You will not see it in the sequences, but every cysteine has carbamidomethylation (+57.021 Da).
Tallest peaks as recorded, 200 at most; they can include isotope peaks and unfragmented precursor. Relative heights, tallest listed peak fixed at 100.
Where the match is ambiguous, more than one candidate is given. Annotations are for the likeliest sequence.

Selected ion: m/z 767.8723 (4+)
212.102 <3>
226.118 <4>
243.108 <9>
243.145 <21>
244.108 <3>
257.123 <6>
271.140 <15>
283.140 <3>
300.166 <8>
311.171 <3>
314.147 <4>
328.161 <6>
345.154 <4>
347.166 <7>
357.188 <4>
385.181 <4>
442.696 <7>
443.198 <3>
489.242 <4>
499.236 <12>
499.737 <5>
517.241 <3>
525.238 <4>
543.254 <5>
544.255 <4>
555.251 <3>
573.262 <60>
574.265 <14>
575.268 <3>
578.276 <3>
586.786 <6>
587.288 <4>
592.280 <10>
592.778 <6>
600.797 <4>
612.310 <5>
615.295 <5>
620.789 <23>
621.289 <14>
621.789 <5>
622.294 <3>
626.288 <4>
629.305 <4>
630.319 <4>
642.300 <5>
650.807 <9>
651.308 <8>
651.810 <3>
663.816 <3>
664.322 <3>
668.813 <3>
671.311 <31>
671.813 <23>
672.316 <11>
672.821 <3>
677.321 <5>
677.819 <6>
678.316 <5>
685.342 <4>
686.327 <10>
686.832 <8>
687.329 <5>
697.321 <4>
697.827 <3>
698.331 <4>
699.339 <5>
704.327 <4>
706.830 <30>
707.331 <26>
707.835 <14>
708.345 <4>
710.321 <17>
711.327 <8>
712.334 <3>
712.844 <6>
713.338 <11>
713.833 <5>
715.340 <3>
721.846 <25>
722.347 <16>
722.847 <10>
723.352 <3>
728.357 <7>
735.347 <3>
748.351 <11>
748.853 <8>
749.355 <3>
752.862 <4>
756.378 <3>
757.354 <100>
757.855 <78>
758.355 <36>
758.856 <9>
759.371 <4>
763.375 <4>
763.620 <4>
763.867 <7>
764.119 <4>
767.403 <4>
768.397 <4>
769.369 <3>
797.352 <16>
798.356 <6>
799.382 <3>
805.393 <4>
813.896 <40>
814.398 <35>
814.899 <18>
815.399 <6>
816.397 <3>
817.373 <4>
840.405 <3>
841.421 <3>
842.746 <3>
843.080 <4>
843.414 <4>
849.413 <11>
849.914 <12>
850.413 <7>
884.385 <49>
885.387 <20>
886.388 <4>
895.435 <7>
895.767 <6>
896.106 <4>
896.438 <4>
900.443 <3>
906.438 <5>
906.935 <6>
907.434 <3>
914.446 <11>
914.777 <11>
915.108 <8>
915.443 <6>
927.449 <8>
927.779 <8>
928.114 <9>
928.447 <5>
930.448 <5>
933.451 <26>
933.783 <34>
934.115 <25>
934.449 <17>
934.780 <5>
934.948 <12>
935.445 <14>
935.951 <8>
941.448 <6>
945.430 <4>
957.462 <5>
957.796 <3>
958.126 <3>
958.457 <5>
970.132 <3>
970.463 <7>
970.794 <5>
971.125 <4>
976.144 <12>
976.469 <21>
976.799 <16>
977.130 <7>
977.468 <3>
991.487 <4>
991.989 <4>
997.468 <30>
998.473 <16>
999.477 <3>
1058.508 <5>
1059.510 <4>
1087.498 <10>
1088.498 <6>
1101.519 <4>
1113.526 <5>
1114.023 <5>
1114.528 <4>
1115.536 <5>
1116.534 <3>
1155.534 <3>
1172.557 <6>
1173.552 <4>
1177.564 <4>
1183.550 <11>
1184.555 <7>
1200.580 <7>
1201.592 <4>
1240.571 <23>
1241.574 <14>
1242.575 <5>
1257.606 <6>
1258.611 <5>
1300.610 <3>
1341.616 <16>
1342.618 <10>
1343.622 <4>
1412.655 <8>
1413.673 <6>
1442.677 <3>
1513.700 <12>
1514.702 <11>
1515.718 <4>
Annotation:
* 347.17 = y3
* 573.26 = y5
* 710.32 = y6
* 797.35 = y7
* 884.39 = y8
* 442.70 = y8^2
* 997.47 = y9
* 499.24 = y9^2
* 1183.55 = y10
* 592.28 = y10^2
* 1240.57 = y11
* 620.79 = y11^2
* 1341.62 = y12
* 671.31 = y12^2
* 1412.66 = y13
* 706.83 = y13^2
* 1513.70 = y14
* 757.35 = y14^2
* 813.90 = y15^2
* 849.41 = y16^2
* 906.44 = y17^2
* 991.49 = y19^2
* 1113.53 = y21^2
* 1177.56 = y22^2
* 842.75 = y24^3
* 895.44 = y26^3
* 914.45 = y27^3
* 933.45 = y28^3
* 271.14 = b4
* 328.16 = b5
* 385.18 = b6
* 543.25 = b8
* 715.34 = b10
* 1087.50 = b13
* 1200.58 = b14
* 600.80 = b14^2
* 1257.61 = b15
* 629.31 = b15^2
* 686.33 = b16^2
* 1442.68 = b17
* 721.85 = b17^2
* 555.25 = y5-18
* 748.35 = y14-18^2
* 840.41 = y16-18^2
* 525.24 = b8-18
* 626.29 = b9-18
* 697.32 = b10-18
* 677.32 = b16-18^2
* 677.82 = b16-17^2
* 712.84 = b17-18^2
* 713.34 = b17-17^2
* 243.15 = a4
* 300.17 = a5
* 357.19 = a6
* 1059.51 = a13
* 763.38 = p-18^4
* 763.62 = p-17^4
* 243.11 = GNA internal
* 244.11 = GW internal
* 257.12 = AGAG internal
* 345.15 = TGW internal
* 443.20 = y8^2 isotope
* 499.74 = y9^2 isotope
* 574.27 = y5 isotope
* 575.27 = y5 2nd isotope
* 592.78 = y10^2 isotope
* 621.29 = y11^2 isotope
* 621.79 = y11^2 2nd isotope
* 622.29 = y11^2 3rd isotope
* 671.81 = y12^2 isotope
* 672.32 = y12^2 2nd isotope
* 672.82 = y12^2 3rd isotope
* 678.32 = b16-17^2 isotope
* 686.83 = b16^2 isotope
* 687.33 = b16^2 2nd isotope
* 707.33 = y13^2 isotope
* 707.84 = y13^2 2nd isotope
* 711.33 = y6 isotope
* 712.33 = y6 2nd isotope
* 722.35 = b17^2 isotope
* 722.85 = b17^2 2nd isotope
* 723.35 = b17^2 3rd isotope
* 748.85 = y14-18^2 isotope
* 749.36 = y14-18^2 2nd isotope
* 757.86 = y14^2 isotope
* 758.36 = y14^2 2nd isotope
* 758.86 = y14^2 3rd isotope
* 763.87 = p-17^4 isotope
* 764.12 = p-17^4 2nd isotope
* 798.36 = y7 isotope
* 814.40 = y15^2 isotope
* 814.90 = y15^2 2nd isotope
* 815.40 = y15^2 3rd isotope
* 843.08 = y24^3 isotope
* 843.41 = y24^3 2nd isotope
* 849.91 = y16^2 isotope
* 850.41 = y16^2 2nd isotope
* 885.39 = y8 isotope
* 886.39 = y8 2nd isotope
* 895.77 = y26^3 isotope
* 896.11 = y26^3 2nd isotope
* 896.44 = y26^3 3rd isotope
* 906.94 = y17^2 isotope
* 907.43 = y17^2 2nd isotope
* 914.78 = y27^3 isotope
* 915.11 = y27^3 2nd isotope
* 915.44 = y27^3 3rd isotope
* 933.78 = y28^3 isotope
* 934.12 = y28^3 2nd isotope
* 934.45 = y28^3 3rd isotope
* 991.99 = y19^2 isotope
* 998.47 = y9 isotope
* 999.48 = y9 2nd isotope
* 1088.50 = b13 isotope
* 1114.02 = y21^2 isotope
* 1114.53 = y21^2 2nd isotope
* 1184.56 = y10 isotope
* 1201.59 = b14 isotope
* 1241.57 = y11 isotope
* 1242.58 = y11 2nd isotope
* 1258.61 = b15 isotope
* 1342.62 = y12 isotope
* 1343.62 = y12 2nd isotope
* 1514.70 = y14 isotope
* 1515.72 = y14 2nd isotope
Peptide candidates: {"AAGAGGGTTAKDELGNAITATGWLSSHPEGDR": "99%"}
Modified residues: none
Chemical formula: C128H202N40O48
Matched intensity: 79%
Backbone bonds with an ion: 22 of 31
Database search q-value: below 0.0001
Observed mass: 3067.460 Da
Order taken from the database: A1-A4, G7-T8, T9-A10, D12-E13, P28-E29, G30-R32

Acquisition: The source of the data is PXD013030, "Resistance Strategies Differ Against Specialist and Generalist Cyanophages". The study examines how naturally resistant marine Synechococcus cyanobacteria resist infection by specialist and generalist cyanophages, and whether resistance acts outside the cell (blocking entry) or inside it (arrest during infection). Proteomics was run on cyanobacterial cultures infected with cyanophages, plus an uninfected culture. The sample: organism: Synechococcus; treatment: uninfected. Proteins were subjected to digestion with trypsin. How were the spectra acquired? On Q Exactive, using HCD.